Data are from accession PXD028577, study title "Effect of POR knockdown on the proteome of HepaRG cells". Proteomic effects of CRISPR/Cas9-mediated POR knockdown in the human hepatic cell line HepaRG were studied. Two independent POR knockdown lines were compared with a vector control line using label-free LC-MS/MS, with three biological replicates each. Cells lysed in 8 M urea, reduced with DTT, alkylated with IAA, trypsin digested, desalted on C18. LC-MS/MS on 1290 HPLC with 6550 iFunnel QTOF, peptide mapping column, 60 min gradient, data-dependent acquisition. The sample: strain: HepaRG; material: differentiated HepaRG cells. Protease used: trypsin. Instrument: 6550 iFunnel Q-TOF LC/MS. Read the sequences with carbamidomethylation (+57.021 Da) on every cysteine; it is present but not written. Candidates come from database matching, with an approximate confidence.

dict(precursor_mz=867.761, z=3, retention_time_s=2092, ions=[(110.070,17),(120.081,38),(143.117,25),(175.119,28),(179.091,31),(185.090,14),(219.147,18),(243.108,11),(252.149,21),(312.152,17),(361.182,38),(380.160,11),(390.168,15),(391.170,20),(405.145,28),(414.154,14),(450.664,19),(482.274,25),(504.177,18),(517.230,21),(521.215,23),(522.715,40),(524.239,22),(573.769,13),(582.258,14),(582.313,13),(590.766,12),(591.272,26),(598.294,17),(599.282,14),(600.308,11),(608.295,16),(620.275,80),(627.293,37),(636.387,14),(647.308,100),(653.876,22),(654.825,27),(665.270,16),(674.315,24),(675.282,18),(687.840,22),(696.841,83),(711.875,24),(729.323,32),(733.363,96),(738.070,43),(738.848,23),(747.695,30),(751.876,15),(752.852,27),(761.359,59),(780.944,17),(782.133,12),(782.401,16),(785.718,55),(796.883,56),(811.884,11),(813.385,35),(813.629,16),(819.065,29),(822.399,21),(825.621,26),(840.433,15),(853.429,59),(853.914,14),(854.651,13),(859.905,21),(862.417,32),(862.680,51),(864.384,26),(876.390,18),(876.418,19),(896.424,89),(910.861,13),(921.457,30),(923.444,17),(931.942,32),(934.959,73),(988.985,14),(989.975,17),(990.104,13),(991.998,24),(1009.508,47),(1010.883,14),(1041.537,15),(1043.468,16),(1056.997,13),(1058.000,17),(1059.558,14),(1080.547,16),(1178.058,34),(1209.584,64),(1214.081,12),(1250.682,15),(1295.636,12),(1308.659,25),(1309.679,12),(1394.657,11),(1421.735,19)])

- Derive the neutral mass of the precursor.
  Mass (neutral) 2600.261 Da, computed as (m/z − 1.00728) × 3.

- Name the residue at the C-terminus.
  The residue is arginine (R).

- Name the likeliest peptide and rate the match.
  FVNQHLCGSHLVEALYLVCGER
Conf.: 0.99

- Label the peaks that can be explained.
  imm H 110.070, imm F 120.081, y1+ 175.119, a2+ 219.147, int NQ 243.108, b3+ 361.182, y4-NH3+ 504.177, y4+ 521.215, b10-NH3++ 582.258, b10++ 590.766, b5-H2O+ 608.295, y5+ 620.275, b11++ 647.308, y11++ 654.825, b12-H2O++ 687.840, b12++ 696.841, y6+ 733.363, y19+++ 747.695, b13-NH3++ 752.852, b13++ 761.359, b14++ 796.883, b15++ 853.429, y7+ 896.424, y16-NH3++ 923.444, y16++ 931.942, b16++ 934.959, y8+ 1009.508, b9+ 1043.468, y18++ 1056.997, y9+ 1080.547, y20++ 1178.058, y10+ 1209.584, b21++ 1214.081, y11+ 1308.659, y12+ 1421.735